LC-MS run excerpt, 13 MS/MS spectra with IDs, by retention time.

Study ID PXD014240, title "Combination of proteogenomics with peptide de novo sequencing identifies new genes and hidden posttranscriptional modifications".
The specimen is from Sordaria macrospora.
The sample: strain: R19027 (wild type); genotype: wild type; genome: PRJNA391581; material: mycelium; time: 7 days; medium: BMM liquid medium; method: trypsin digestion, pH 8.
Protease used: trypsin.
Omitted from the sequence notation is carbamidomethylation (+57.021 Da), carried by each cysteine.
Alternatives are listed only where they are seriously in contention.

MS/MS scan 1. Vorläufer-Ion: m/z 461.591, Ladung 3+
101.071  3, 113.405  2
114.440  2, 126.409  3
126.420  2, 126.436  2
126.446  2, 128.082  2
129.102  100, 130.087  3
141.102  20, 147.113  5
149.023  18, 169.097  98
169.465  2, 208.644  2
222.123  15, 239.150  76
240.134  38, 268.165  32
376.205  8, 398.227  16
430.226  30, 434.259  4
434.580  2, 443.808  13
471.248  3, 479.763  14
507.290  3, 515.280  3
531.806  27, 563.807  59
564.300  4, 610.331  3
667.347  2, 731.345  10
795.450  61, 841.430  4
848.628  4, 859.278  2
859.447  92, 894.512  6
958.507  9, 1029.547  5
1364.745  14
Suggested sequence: QKPAVPARPM(+15.99)GSK
How sure: 90%
What each peak is: 129.102 is y1-H2O, 169.097 is b3-NH3^2, 859.447 is y8, 239.150 is b2-H2O, 795.450 is y8-CH4SO, 563.807 is y11^2, 240.134 is b2-NH3, 268.165 is PAV internal, 430.226 is y8^2, 531.806 is y11-CH4SO^2, 398.227 is y8-CH4SO^2, 479.763 is y9^2, 958.507 is y9, 376.205 is y11^3, 894.512 is y9-CH4SO, 1029.547 is y10, 147.113 is y1, 841.430 is y8-H2O, 130.087 is y1-NH3, 507.290 is b5-NH3, 515.280 is y10^2, 471.248 is y9-NH3^2, 101.071 is a1

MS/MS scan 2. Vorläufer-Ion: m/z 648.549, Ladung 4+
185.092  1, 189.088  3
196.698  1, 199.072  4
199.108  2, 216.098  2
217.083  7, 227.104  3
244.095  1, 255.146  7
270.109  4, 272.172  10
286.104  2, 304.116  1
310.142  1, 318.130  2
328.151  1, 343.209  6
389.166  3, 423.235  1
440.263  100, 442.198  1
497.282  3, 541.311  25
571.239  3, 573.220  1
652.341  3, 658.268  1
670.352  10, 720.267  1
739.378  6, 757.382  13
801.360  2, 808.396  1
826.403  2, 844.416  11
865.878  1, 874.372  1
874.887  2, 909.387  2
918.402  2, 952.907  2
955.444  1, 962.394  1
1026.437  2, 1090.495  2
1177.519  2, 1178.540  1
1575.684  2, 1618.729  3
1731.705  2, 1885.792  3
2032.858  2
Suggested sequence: ATDTSDEKNKSPETNESSETPAPR
How sure: 99%
What each peak is: 440.263 is y4, 541.311 is y5, 757.382 is y7, 844.416 is y8, 670.352 is y6, 272.172 is y2, 255.146 is y2-NH3, 217.083 is TD internal, 343.209 is y3, 739.378 is y7-H2O, 270.109 is b3-H2O, 199.072 is TD-H2O internal, 652.341 is y6-H2O, 571.239 is PETNE internal, 227.104 is PE internal, 389.166 is b4, 1618.729 is b15, 189.088 is TS internal, 2032.858 is b19-H2O, 909.387 is b17-NH3^2, 826.403 is y8-H2O, 216.098 is TN internal, 952.907 is b18-NH3^2, 801.360 is b15-NH3^2, 1090.495 is b10, 286.104 is DTS-H2O internal, 1177.519 is b11, 199.108 is TP internal, 318.130 is TDT internal, 185.092 is SP internal, 874.372 is b16^2, 423.235 is y4-NH3, 328.151 is PET internal, 310.142 is PET-H2O internal, 720.267 is b7, 962.394 is b9, 304.116 is DTS internal, 955.444 is y9-H2O, 658.268 is PETNES internal, 244.095 is NE internal, 573.220 is b6-H2O, 865.878 is b16-NH3^2

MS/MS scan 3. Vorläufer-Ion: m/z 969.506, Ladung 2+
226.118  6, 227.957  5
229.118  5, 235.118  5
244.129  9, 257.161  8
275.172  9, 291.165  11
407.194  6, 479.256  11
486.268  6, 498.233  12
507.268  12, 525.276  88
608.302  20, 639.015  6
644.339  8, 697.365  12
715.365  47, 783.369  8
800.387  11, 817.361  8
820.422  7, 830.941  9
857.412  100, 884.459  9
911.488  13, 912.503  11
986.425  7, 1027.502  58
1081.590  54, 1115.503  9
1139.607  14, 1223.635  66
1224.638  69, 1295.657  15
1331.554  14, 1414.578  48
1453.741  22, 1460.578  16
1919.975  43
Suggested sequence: KAGTGAGTAPVGIGPNGQEQK
How sure: 90%
What each peak is: 857.412 is y8, 525.276 is b7-H2O, 1224.638 is y12 iso1, 1223.635 is y12, 1027.502 is y10, 1081.590 is b13, 715.365 is b9, 911.488 is b11, 697.365 is b9-H2O, 800.387 is y7, 275.172 is y2, 644.339 is b8, 257.161 is b3, 783.369 is y7-NH3, 486.268 is b6

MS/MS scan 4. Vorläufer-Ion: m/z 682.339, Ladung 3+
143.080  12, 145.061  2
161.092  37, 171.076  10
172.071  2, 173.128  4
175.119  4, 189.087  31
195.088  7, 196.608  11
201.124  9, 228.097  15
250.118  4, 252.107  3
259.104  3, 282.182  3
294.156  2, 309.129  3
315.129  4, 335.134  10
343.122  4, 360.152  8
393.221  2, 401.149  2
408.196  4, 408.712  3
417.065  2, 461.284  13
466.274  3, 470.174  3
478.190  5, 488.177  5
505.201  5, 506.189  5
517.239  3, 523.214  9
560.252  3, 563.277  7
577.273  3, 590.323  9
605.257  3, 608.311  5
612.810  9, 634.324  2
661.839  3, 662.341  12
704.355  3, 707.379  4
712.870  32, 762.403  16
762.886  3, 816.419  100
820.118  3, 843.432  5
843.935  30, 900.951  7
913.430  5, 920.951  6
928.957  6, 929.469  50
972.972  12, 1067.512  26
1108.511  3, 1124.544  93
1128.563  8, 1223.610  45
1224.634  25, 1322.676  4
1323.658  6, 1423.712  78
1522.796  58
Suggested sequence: TSGNYVTVVGHNPEEGKTR
How sure: 99%
What each peak is: 816.419 is y7, 1124.544 is y10, 1423.712 is y13, 1522.796 is y14, 1223.610 is y11, 161.092 is a2, 189.087 is b2, 1067.512 is y9, 228.097 is b3-H2O, 461.284 is y4, 335.134 is GNY internal, 171.076 is b2-H2O, 523.214 is b5, 201.124 is VT internal, 590.323 is y5, 360.152 is b4, 195.088 is GH internal, 928.957 is y17^2, 505.201 is b5-H2O, 843.432 is y15^2, 913.430 is y8-NH3, 506.189 is b5-NH3, 173.128 is VT-CO internal, 175.119 is y1, 1322.676 is y12, 343.122 is b4-NH3, 408.196 is VGHN internal, 259.104 is SGN internal, 252.107 is HN internal, 408.712 is y7^2, 605.257 is b6-NH3, 661.839 is y12^2, 309.129 is GHN internal, 172.071 is GN internal, 294.156 is VGH internal, 393.221 is VVGH internal, 145.061 is SG internal

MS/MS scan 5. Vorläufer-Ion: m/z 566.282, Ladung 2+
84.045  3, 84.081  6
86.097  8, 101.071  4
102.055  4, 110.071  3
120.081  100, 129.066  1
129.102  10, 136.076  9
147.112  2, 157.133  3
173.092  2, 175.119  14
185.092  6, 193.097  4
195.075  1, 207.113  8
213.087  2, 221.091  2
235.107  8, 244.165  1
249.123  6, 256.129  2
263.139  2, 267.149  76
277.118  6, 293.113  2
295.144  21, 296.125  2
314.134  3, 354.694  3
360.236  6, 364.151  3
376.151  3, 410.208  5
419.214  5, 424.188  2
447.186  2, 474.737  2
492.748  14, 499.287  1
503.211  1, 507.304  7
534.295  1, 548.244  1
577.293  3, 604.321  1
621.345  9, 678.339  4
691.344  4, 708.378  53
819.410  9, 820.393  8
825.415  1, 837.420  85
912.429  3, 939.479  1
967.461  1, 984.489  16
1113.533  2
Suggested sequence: FFESNFGKR
How sure: 99%
What each peak is: 120.081 is F immonium, 837.420 is y7, 267.149 is a2, 708.378 is y6, 295.144 is b2, 984.489 is y8, 175.119 is y1, 492.748 is y8^2, 819.410 is y7-H2O, 621.345 is y5, 820.393 is y7-NH3, 507.304 is y4, 249.123 is FE-CO internal, 360.236 is y3, 277.118 is FE internal, 84.081 is K-NH3 immonium, 410.208 is y7-H2O^2, 419.214 is y7^2, 102.055 is E immonium, 354.694 is y6^2, 364.151 is FES internal, 84.045 is E-H2O immonium, 424.188 is b3, 604.321 is y5-NH3, 967.461 is y8-NH3

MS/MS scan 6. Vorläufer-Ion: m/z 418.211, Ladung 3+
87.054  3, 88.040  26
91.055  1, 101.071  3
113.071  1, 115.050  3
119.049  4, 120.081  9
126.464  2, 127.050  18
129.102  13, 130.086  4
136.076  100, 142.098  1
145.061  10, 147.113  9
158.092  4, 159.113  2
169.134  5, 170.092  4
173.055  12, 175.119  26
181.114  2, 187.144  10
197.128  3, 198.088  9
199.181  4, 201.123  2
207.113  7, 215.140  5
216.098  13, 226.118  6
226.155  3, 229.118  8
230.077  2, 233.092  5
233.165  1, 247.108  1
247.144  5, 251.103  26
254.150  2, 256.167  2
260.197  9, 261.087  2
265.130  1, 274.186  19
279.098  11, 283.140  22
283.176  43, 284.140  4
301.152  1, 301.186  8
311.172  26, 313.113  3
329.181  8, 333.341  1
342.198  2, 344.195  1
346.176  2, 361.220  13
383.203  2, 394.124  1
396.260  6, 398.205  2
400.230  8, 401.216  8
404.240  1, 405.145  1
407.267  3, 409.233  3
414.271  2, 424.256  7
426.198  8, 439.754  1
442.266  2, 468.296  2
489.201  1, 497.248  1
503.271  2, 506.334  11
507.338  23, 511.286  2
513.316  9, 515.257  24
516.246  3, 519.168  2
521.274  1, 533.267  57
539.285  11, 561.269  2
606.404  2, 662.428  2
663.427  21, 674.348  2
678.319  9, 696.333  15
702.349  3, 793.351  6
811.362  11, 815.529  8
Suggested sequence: GGTIIDYDGSVR
How sure: 99%
What each peak is: 136.076 is Y immonium, 533.267 is y5, 311.172 is b4-H2O, 175.119 is y1, 88.040 is D immonium, 251.103 is DY-CO internal, 515.257 is y5-H2O, 274.186 is y2, 127.050 is GS-H2O internal, 696.333 is y6, 361.220 is y3, 216.098 is b3, 811.362 is y7, 539.285 is b6-H2O, 279.098 is DY internal, 145.061 is GS internal, 187.144 is TI-CO internal, 198.088 is b3-H2O, 678.319 is y6-H2O, 301.186 is a4, 329.181 is b4, 401.216 is y4-NH3, 229.118 is ID internal, 400.230 is y4-H2O, 424.256 is b5-H2O, 793.351 is y7-H2O, 215.140 is TI internal, 158.092 is y1-NH3, 87.054 is a2, 197.128 is TI-H2O internal, 115.050 is b2, 702.349 is b7-H2O, 516.246 is y5-NH3, 442.266 is b5, 201.123 is ID-CO internal, 181.114 is y3^2, 414.271 is a5, 344.195 is y3-NH3, 394.124 is DYD internal
Likely also present: GDGVVFLK, 2+, precursor 417.74. Ions: 147.113 is y1, 173.055 is b2, 230.077 is b3, 260.197 is y2, 407.267 is y3, 506.334 is y4, 662.428 is y6

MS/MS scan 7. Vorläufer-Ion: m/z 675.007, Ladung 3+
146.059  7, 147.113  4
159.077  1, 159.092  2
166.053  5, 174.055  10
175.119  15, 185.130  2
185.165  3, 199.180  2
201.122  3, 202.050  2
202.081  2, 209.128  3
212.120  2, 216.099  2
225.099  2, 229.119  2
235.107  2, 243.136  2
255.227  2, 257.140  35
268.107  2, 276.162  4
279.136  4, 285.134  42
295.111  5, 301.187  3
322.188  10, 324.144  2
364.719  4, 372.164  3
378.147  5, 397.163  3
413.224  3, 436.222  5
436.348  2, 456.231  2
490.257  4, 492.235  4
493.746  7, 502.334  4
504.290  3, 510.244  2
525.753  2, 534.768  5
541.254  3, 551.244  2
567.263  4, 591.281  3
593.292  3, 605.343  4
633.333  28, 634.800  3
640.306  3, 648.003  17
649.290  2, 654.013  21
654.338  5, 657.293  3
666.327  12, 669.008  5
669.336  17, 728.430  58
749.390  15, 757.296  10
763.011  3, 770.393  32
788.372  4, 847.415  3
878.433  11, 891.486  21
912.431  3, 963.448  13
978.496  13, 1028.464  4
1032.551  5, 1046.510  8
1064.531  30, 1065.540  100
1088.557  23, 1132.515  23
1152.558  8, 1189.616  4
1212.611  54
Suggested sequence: RSLFEHTGGM(+15.99)YPELITR
How sure: 99%
What each peak is: 728.430 is y6, 770.393 is b6, 633.333 is b5, 1132.515 is b10, 891.486 is y7, 669.336 is prec-NH3^3, 175.119 is y1, 1152.558 is y10, 436.222 is b7^2, 669.008 is prec-H2O^3, 1189.616 is y11-CH4SO, 502.334 is y4, 276.162 is y2, 364.719 is y6^2, 504.290 is b4, 216.099 is TGG internal
Likely also present: HFSVEGQLEFR, 2+, precursor 674.83. Ions: 285.134 is b2, 322.188 is y2, 372.164 is b3, 657.293 is b6, 749.390 is y6, 878.433 is y7, 1064.531 is y9

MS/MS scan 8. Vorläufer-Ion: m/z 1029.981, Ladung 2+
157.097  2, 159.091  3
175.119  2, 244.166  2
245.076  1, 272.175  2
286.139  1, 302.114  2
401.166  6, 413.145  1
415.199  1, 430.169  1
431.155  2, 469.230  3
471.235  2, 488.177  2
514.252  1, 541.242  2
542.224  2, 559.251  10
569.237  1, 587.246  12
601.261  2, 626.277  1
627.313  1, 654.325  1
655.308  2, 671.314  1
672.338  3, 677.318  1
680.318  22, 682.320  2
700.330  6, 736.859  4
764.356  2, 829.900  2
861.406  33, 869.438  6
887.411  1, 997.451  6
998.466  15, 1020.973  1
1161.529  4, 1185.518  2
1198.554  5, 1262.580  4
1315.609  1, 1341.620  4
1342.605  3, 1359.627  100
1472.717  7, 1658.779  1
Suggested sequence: GVEDWIPTYHPSGTSGAER
How sure: 99%
What each peak is: 1359.627 is y13, 861.406 is y9, 680.318 is y13^2, 998.466 is y10, 587.246 is b5, 559.251 is a5, 1472.717 is y14, 700.330 is b6, 401.166 is b4, 1198.554 is b10, 1341.620 is y13-H2O, 1262.580 is y12, 1161.529 is y11, 736.859 is y14^2, 672.338 is a6, 1342.605 is y13-NH3, 159.091 is W immonium, 431.155 is EDW internal, 302.114 is DW internal, 175.119 is y1, 157.097 is b2, 764.356 is y8, 829.900 is y15^2, 682.320 is b6-H2O, 245.076 is ED internal, 569.237 is b5-H2O, 671.314 is y13-H2O^2, 286.139 is b3, 677.318 is y7, 1658.779 is y15, 415.199 is DWI internal, 1020.973 is prec-H2O^2, 413.145 is EDW-H2O internal, 887.411 is y16^2

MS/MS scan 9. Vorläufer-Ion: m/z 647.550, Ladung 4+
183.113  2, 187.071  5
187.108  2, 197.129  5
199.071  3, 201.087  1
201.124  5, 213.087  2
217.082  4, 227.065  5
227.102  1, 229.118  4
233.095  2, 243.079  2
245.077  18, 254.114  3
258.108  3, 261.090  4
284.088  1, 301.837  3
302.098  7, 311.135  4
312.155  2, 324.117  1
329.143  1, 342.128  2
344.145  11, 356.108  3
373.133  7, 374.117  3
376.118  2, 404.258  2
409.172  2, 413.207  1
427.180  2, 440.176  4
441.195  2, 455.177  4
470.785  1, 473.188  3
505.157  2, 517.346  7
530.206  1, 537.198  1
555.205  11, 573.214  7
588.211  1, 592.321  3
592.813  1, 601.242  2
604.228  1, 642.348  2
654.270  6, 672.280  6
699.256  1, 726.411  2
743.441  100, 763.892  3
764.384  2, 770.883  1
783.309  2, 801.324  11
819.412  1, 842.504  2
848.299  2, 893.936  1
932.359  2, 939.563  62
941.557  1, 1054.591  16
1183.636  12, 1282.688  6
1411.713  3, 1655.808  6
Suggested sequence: EAAGEDVEMEDEVEDPVPELTKR
How sure: 99%
What each peak is: 743.441 is y6, 939.563 is y8, 245.077 is ED internal, 1054.591 is y9, 1183.636 is y10, 344.145 is EDV internal, 801.324 is b8, 555.205 is b6-H2O, 517.346 is y4, 573.214 is b6, 373.133 is AGED internal, 302.098 is GED internal, 1655.808 is y14, 672.280 is b7, 1282.688 is y11, 654.270 is b7-H2O, 201.124 is VE-CO internal, 197.129 is PV internal, 227.065 is ED-H2O internal, 187.071 is GE internal, 229.118 is VE internal, 217.082 is ED-CO internal, 440.176 is b5-H2O, 311.135 is b4-H2O, 261.090 is EM internal, 473.188 is EDVE internal, 374.117 is EDE internal, 254.114 is b3-H2O, 763.892 is y13^2, 356.108 is EDE-H2O internal, 258.108 is AGE internal, 592.321 is y10^2, 376.118 is MED internal, 342.128 is EDP internal, 233.095 is EM-CO internal, 783.309 is b8-H2O, 243.079 is EM-H2O internal, 932.359 is b9, 213.087 is DP internal, 404.258 is y3, 441.195 is VEDP internal, 726.411 is y6-NH3, 505.157 is EMED internal, 312.155 is DPV internal, 842.504 is y7, 201.087 is b2, 324.117 is EDP-H2O internal, 329.143 is b4, 284.088 is GED-H2O internal, 893.936 is y15^2, 227.102 is PE internal, 819.412 is y14-H2O^2

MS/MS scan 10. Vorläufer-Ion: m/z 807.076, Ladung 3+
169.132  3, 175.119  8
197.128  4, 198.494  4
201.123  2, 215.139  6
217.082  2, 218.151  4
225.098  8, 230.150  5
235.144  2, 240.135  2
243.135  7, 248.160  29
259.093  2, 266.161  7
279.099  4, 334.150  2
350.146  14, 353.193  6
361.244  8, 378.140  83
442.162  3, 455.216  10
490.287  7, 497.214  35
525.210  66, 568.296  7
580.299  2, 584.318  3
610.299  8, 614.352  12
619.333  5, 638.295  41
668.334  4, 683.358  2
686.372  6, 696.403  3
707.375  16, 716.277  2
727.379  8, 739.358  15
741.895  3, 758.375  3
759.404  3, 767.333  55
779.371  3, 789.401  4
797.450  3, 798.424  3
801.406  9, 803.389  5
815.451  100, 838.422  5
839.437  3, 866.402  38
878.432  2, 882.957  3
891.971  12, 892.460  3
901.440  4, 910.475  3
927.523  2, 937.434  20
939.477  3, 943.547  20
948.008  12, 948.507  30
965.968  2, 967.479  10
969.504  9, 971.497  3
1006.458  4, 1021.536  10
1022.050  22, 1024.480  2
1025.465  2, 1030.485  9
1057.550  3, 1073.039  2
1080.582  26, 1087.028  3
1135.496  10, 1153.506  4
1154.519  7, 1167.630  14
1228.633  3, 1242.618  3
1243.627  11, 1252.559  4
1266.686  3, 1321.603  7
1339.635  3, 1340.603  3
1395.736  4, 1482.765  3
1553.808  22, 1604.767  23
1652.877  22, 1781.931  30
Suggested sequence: (-17.03)-QEHFLEVASEVSHKPVEEITK
How sure: 99%
What each peak is: 815.451 is y7, 378.140 is b3, 525.210 is b4, 767.333 is b6, 638.295 is b5, 866.402 is b7, 497.214 is a4, 1781.931 is y16, 248.160 is y2, 1604.767 is b14, 1553.808 is y14, 1652.877 is y15, 943.547 is y8, 937.434 is b8, 350.146 is a3, 1167.630 is y10, 948.008 is y17^2, 455.216 is PVEE internal, 1021.536 is y18^2, 1135.496 is b10-H2O, 801.406 is prec-NH3^3, 361.244 is y3, 610.299 is a5, 225.098 is SH internal, 568.296 is PVEEI internal, 1321.603 is b12-H2O, 243.135 is LE internal, 490.287 is y4, 266.161 is HK internal, 353.193 is SHK internal, 215.139 is IT internal, 230.150 is y2-H2O, 619.333 is y5, 1006.458 is b9-H2O, 1395.736 is y12, 197.128 is PV internal, 1153.506 is b10, 169.132 is PV-CO internal, 882.957 is y16-NH3^2, 741.895 is y13^2, 798.424 is y7-NH3, 584.318 is y10^2, 1339.635 is b12, 797.450 is y7-H2O, 1266.686 is y11, 1482.765 is y13, 1024.480 is b9, 259.093 is EE internal, 217.082 is SE internal

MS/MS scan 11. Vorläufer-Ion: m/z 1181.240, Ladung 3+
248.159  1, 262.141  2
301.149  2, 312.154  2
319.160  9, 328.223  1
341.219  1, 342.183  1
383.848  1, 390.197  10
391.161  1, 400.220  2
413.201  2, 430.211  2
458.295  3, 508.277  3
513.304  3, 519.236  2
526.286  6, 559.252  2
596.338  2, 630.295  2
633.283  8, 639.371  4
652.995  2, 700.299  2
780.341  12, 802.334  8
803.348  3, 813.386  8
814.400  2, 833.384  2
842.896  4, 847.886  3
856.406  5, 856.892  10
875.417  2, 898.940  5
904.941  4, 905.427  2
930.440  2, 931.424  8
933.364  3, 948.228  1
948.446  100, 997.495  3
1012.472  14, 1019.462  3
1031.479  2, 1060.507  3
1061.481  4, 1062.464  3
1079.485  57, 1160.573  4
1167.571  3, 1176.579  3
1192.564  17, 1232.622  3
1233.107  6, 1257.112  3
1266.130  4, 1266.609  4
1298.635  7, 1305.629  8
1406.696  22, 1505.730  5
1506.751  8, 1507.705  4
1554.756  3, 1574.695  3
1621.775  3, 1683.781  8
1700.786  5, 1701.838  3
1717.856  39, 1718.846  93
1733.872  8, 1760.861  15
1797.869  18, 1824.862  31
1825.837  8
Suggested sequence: KGDVLM(+15.99)TNHPSYGGTHLPDVTLIMPAFNEAGDK
How sure: 99%
What each peak is: 948.446 is y9, 1079.485 is y10, 1717.856 is y16, 1824.862 is b17, 1406.696 is y13, 1192.564 is y11, 1760.861 is b17-CH4SO, 1012.472 is b9, 780.341 is y7, 390.197 is y4, 319.160 is y3, 931.424 is y9-NH3, 1305.629 is y12, 633.283 is y6, 526.286 is PDVTL internal, 856.406 is b16^2, 639.371 is PDVTLI internal, 1061.481 is y10-H2O, 847.886 is b16-NH3^2, 1574.695 is b15, 513.304 is b5, 1257.112 is y24-NH3^2, 1062.464 is y10-NH3, 312.154 is PDV internal, 875.417 is b8, 413.201 is PDVT internal, 833.384 is y8-H2O, 596.338 is b6-CH4SO, 559.252 is PAFNE internal, 930.440 is y9-H2O, 519.236 is y5, 301.149 is b3, 430.211 is PAFN internal, 400.220 is b4, 262.141 is y2, 391.161 is FNE internal, 328.223 is TLI internal, 342.183 is IMP internal

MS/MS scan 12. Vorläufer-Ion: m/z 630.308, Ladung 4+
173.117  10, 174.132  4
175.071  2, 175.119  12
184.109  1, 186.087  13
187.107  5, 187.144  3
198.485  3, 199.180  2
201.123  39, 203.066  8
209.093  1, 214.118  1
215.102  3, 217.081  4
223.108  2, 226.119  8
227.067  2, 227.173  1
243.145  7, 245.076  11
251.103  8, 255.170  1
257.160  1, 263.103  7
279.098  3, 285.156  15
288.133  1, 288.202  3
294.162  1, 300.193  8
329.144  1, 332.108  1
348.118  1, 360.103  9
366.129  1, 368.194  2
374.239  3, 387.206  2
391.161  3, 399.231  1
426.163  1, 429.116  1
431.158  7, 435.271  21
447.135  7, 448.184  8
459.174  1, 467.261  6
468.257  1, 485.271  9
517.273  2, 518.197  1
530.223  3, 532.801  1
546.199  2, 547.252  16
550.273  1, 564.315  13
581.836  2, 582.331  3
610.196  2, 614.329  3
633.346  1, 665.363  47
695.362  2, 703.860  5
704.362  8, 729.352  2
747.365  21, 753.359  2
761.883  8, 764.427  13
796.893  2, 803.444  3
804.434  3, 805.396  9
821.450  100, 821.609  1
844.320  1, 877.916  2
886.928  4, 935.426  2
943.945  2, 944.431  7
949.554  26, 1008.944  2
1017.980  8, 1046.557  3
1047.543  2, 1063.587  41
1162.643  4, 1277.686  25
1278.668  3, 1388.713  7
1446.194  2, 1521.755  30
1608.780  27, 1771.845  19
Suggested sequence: TVVGQFDYSDEDVNKGVTEFLR
How sure: 99%
What each peak is: 821.450 is y7, 665.363 is y5, 1063.587 is y9, 201.123 is b2, 1521.755 is y13, 1608.780 is y14, 949.554 is y8, 1277.686 is y11, 435.271 is y3, 747.365 is b7, 1771.845 is y15, 285.156 is VGQ internal, 764.427 is y6, 564.315 is y4, 186.087 is GQ internal, 175.119 is y1, 245.076 is DE internal, 360.103 is DED internal, 485.271 is b5, 448.184 is GQFD internal, 203.066 is SD internal, 300.193 is b3, 251.103 is YS internal, 263.103 is FD internal, 243.145 is NK internal, 1388.713 is y12-H2O, 447.135 is SDED internal, 467.261 is b5-H2O, 187.107 is DV-CO internal, 703.860 is y12^2, 217.081 is DE-CO internal, 1162.643 is y10, 1046.557 is y9-NH3, 614.329 is b6-H2O, 279.098 is DY internal, 803.444 is y7-H2O, 804.434 is y7-NH3, 288.202 is y2, 215.102 is DV internal, 391.161 is QFD internal, 943.945 is y16^2, 877.916 is y15-NH3^2, 695.362 is y12-NH3^2, 223.108 is YS-CO internal, 729.352 is b7-H2O, 935.426 is y16-NH3^2, 175.071 is SD-CO internal, 227.067 is DE-H2O internal, 581.836 is y10^2, 426.163 is FDY internal, 332.108 is SDE internal, 348.118 is DYS-H2O internal, 214.118 is VN internal, 459.174 is DEDV internal, 399.231 is VNKG internal, 329.144 is DVN internal, 366.129 is DYS internal

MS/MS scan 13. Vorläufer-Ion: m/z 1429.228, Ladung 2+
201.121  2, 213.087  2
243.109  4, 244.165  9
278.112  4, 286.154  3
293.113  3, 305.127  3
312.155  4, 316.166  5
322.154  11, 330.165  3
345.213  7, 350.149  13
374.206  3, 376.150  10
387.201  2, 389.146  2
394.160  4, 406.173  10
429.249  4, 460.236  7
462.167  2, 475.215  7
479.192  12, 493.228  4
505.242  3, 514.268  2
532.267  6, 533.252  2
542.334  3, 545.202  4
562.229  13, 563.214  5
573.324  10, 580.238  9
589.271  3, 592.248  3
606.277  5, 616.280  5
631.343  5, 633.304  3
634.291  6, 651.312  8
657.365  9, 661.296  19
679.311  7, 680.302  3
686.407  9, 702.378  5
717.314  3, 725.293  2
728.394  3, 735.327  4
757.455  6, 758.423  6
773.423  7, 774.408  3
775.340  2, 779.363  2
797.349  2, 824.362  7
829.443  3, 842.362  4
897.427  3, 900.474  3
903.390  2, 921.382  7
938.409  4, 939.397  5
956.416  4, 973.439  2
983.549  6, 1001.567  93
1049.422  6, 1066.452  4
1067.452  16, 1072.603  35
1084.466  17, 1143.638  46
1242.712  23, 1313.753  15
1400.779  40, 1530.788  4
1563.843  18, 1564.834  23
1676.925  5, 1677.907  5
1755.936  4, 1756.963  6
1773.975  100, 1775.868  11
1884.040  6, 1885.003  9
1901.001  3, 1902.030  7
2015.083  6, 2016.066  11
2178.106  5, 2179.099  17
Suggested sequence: WYETVYNQPIYSAVAAPFALLDTPK
How sure: 99%
What each peak is: 1773.975 is y17, 1001.567 is y9, 1143.638 is y11, 1400.779 is y14, 1072.603 is y10, 1564.834 is y15 iso1, 1242.712 is y12, 661.296 is b5-H2O, 1563.843 is y15, 1084.466 is b8, 1067.452 is b8-NH3, 1313.753 is y13, 562.229 is b4-H2O, 350.149 is b2, 479.192 is b3, 2016.066 is y19, 322.154 is a2, 573.324 is y5, 376.150 is YET-H2O internal, 406.173 is YNQ internal, 686.407 is y6, 580.238 is b4, 1885.003 is y18-NH3, 244.165 is y2, 651.312 is a5, 345.213 is y3, 773.423 is y15-H2O^2, 679.311 is b5, 1902.030 is y18, 824.362 is b6-H2O, 460.236 is y4, 983.549 is y9-H2O, 1756.963 is y17-NH3, 1884.040 is y18-H2O, 1676.925 is y16, 316.166 is APF internal, 939.397 is b7-NH3, 631.343 is PIYSAV internal, 938.409 is b7-H2O, 312.155 is ETV-H2O internal, 956.416 is b7, 842.362 is b6, 243.109 is NQ internal, 429.249 is PFAL internal, 1066.452 is b8-H2O, 394.160 is YET internal, 493.228 is YETV internal, 278.112 is YN internal, 293.113 is YE internal, 542.334 is PFALL internal, 505.242 is VYNQ internal, 330.165 is ETV internal, 374.206 is PIY internal, 201.121 is TV internal, 387.201 is AAPF internal